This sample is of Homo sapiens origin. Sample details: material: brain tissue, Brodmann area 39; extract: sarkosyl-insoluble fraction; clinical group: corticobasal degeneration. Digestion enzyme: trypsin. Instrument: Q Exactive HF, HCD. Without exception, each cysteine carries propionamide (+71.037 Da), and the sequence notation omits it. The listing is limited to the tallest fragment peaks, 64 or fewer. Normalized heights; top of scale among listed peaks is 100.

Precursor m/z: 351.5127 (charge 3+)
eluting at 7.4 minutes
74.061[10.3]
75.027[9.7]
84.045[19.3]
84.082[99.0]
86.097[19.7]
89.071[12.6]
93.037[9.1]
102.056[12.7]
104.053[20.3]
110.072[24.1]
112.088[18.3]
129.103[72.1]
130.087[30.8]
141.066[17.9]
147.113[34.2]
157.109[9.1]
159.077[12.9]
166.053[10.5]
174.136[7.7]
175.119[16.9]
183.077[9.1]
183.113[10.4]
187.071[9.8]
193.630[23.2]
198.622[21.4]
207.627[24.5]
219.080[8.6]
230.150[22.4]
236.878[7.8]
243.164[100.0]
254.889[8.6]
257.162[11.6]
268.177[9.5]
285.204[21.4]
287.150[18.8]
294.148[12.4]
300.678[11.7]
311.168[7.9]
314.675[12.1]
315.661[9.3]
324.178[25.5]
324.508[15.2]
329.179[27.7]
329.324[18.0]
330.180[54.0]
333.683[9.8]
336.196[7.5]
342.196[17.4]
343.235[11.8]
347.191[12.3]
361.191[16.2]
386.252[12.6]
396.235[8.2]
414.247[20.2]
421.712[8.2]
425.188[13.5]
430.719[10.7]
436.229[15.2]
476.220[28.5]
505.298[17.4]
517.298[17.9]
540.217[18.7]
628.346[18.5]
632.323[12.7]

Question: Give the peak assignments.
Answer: 74.06: y1++ | 84.05: E-H2O immonium | 84.08: K-NH3 immonium | 102.06: E immonium | 104.05: M immonium | 112.09: R-NH3 immonium | 129.10: y1-H2O | 130.09: y1-NH3 | 147.11: y1 | 198.62: b3-H2O++ | 207.63: b3++ | 230.15: y2-CH4SO | 257.16: b4++ | 268.18: b2-NH3 | 285.20: b2 | 294.15: y2 | 314.68: b5++ | 330.18: prec-CH4SO+++ | 361.19: y3-CH4SO | 386.25: a3 | 396.24: b3-H2O | 414.25: b3 | 425.19: y3 | 476.22: y4-CH4SO | 540.22: y4 | 628.35: b5

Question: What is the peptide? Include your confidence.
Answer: RKEVDMM(+15.99)K
Confidence: fairly high, 90%
Other possibilities: RKEVDM(+15.99)MK [very low, 5%]
The peaks do not settle the modification site.

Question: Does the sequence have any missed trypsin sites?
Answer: The enzyme failed to cut after R1 and K2, giving a count of 2.

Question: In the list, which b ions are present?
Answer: b2, b3, b4 and b5.